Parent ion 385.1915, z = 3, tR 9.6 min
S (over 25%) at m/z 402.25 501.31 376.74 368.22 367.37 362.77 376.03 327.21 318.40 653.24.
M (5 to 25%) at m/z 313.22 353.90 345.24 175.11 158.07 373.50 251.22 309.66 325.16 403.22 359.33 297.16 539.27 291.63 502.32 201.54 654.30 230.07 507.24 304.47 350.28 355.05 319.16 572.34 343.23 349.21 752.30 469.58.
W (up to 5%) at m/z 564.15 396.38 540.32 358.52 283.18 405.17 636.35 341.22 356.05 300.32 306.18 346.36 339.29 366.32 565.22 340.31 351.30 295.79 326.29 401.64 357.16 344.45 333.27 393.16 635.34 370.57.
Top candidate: SQHNDAVGPTK (confidence 99%)
Modified residues: none
Chemical formula: C47H76N16O18
Precursor error: +0.3 ppm
Intensity explained: 47%
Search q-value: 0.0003
Precursor neutral mass: 1152.553 Da
Labelled peaks: 201.54 is y4++, 251.22 is y5++, 291.63 is b5++, 318.40 is b6-H2O++, 325.16 is a3, 327.21 is b6++, 345.24 is y3, 376.74 is b7++, 402.25 is y4, 403.22 is y4 iso1, 501.31 is y5, 502.32 is y5 iso1, 572.34 is y6, 653.24 is b6, 654.30 is b6 iso1, 752.30 is b7

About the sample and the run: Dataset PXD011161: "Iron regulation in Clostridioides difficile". The sample material stems from Clostridioides difficile 050-P50-2011. Experimental condition: material: cells (cytoplasmic proteome); genotype: wild type; treatment: low iron; dose: 0.2 µM iron; time: exponential growth phase; medium: Clostridium difficile minimal medium (CDMM). The digest was prepared with trypsin. Measured on LTQ Orbitrap Elite (CID). Expect fragment mass errors of up to 0.5 m/z.